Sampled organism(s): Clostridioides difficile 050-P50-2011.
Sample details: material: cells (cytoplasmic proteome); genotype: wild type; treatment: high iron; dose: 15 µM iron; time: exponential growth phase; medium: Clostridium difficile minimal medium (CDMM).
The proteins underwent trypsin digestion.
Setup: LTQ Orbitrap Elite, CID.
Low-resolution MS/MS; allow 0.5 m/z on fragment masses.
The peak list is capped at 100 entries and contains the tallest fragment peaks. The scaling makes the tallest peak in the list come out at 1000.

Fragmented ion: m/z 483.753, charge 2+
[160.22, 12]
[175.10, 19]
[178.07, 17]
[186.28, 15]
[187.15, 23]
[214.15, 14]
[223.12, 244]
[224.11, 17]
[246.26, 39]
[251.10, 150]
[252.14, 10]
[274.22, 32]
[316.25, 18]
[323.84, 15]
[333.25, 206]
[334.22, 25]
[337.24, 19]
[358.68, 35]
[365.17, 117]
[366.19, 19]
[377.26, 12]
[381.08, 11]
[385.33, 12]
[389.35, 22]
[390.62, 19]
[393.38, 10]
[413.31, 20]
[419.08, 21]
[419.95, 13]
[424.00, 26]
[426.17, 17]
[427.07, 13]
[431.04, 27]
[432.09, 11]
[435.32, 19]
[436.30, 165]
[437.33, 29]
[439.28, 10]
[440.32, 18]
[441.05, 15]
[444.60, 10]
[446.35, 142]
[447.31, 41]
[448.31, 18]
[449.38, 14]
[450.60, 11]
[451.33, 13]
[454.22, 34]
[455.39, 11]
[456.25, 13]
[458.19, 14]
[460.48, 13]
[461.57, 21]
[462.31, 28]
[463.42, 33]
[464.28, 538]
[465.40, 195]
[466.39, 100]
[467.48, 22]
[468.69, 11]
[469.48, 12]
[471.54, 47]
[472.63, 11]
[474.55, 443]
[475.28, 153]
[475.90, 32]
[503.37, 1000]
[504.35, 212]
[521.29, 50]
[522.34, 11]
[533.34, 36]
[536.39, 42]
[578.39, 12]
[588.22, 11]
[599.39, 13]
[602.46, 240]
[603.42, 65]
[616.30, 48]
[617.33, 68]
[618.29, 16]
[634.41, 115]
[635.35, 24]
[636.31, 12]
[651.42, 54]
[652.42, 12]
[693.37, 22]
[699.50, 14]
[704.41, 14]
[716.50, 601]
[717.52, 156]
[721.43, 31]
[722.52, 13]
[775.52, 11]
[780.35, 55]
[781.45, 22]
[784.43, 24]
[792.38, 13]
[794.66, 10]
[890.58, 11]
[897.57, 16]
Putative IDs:
#1 SYNVGLSAR, confident, 99%
Formula: C41H67N13O14
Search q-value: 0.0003
Observed mass: 965.491 Da
Order not fixed by the main ion series: S1-Y2, A8-R9
Fragment matches: 246.26 [y2 +AR]; 333.25 [y3 +S]; 446.35 [y4 +L]; 503.37 [y5 +G]; 602.46 [y6 +V]; 716.50 [y7 +N]; 251.10 [b2 +SY]; 365.17 [b3 +N]; 464.28 [b4 +V]; 521.29 [b5 +G]; 634.41 [b6 +L]; 721.43 [b7 +S]; 616.30 [b6-H2O]; 617.33 [b6-NH3]; 223.12 [a2]; 436.30 [a4]; 474.55 [precursor-H2O++]; 366.19 [b3 isotope]; 465.40 [b4 isotope]; 504.35 [y5 isotope]; 522.34 [b5 isotope]; 603.42 [y6 isotope]; 618.29 [b6-NH3 isotope]; 635.35 [b6 isotope]; 717.52 [y7 isotope]; 722.52 [b7 isotope]